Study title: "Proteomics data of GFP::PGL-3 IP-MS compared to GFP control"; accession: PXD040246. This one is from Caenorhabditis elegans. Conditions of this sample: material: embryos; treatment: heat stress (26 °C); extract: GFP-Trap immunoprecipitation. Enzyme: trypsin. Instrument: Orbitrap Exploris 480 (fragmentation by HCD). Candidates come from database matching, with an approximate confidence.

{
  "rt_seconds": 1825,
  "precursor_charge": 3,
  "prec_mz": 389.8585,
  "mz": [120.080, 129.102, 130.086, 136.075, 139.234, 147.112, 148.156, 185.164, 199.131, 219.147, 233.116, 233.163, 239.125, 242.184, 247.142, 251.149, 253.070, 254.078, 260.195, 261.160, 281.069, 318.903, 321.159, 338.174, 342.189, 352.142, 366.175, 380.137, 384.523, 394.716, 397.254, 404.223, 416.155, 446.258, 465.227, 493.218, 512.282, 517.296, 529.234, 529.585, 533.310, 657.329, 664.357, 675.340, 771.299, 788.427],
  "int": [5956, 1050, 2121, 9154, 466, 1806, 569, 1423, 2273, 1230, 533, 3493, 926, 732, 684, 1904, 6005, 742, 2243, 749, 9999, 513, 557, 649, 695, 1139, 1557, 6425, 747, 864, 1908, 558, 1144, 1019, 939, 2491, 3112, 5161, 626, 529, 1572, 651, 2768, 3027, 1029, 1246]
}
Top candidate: C[Pyro-carbamidomethyl]HVLYDHLK
ID confidence: medium
Close rivals: none
Fragment ions:
  281.07 b2
  136.08 imm Y
  380.14 b3
  253.07 a2
  512.28 y4
  675.34 y5
  493.22 b4
  199.13 y3^2
  260.20 y2
  130.09 y1-NH3
  397.25 y3
  251.15 int(HL)
  147.11 y1
  366.18 int(DHL)
  788.43 y6
  416.16 int(YDH)
  352.14 a3
  129.10 y1-H2O
  465.23 a4
  394.72 y6^2
  242.18 y2-H2O
  342.19 y8^3
  657.33 y5-H2O
  338.17 y5^2
  529.23 int(LYDH)